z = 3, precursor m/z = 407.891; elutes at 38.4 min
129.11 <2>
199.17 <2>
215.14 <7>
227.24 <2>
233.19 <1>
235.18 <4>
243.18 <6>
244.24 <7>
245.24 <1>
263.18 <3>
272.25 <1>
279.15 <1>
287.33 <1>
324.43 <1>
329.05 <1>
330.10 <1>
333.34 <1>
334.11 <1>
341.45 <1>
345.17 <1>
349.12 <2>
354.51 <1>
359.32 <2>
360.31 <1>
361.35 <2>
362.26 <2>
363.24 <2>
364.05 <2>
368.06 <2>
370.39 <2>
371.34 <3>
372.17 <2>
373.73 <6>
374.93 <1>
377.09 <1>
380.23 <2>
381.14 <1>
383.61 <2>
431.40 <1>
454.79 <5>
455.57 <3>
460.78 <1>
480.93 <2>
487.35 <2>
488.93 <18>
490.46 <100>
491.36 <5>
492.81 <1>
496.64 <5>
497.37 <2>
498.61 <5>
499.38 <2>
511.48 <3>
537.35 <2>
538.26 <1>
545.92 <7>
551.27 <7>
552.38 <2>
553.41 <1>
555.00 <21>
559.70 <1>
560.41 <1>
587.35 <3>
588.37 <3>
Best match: KTFLDKDAQR
P(correct): 75%
Measured neutral mass: 1220.651 Da
Peaks accounted for: 488.93 is y4, 490.46 is b4, 491.36 is b4 isotope, 496.64 is y8^2

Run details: Sample species: Homo sapiens. Sample conditions: material: breast cancer cell line chromatin; extract: chromatin immunoprecipitation (RIME). Peptides were generated by digestion with trypsin. How were the spectra acquired? On LTQ Orbitrap Velos, using CID. Expect fragment mass errors of up to 0.5 m/z.